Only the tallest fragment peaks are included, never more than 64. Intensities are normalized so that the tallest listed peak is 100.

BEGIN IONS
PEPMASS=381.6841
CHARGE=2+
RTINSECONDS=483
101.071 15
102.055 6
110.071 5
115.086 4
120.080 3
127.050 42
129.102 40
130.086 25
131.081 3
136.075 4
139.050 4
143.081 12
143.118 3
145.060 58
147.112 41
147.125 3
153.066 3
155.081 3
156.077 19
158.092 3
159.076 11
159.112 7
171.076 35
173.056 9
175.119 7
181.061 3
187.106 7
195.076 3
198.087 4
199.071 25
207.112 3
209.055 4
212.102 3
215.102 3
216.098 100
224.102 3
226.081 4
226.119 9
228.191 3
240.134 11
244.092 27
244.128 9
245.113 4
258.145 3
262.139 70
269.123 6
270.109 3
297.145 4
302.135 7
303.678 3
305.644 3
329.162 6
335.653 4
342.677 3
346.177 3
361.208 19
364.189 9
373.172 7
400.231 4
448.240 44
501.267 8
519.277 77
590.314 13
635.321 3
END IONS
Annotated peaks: 147.112 is y1 | 262.139 is y2 | 361.208 is y3 | 448.240 is y4 | 519.277 is y5 | 590.314 is y6 | 173.056 is b1 | 244.092 is b2 | 129.102 is y1-18 | 130.086 is y1-17 | 244.128 is y2-18 | 245.113 is y2-17 | 501.267 is y5-18 | 226.081 is b2-18 | 145.060 is a1 | 216.098 is a2 | 373.172 is prec-17^2+ | 115.086 is int(AA-28) | 131.081 is int(AS-28) | 143.081 is int(AA) | 159.076 is int(AS) | 159.112 is int(SV-28) | 187.106 is int(SV) | 215.102 is int(VD) | 240.134 is int(ASV-18) | 258.145 is int(ASV) | 302.135 is int(SVD)
Candidates, best first:
  (cam)-DAASVDK | moderate
  D(cam)AASVDK | very weak
Same sequence; the site is what is uncertain.
From protein: Heterogeneous nuclear ribonucleoprotein D-like (Hnrnpdl, Q9Z130) | Protein positions: 79-85 | Neutral mass: 761.354 Da

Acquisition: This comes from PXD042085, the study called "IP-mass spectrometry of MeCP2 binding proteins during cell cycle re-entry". The sample under study is from Mus musculus. Recorded for this sample: strain: NIH3T3; material: cells; time: 9 hours. Digest: trypsin. Instrument | Q Exactive.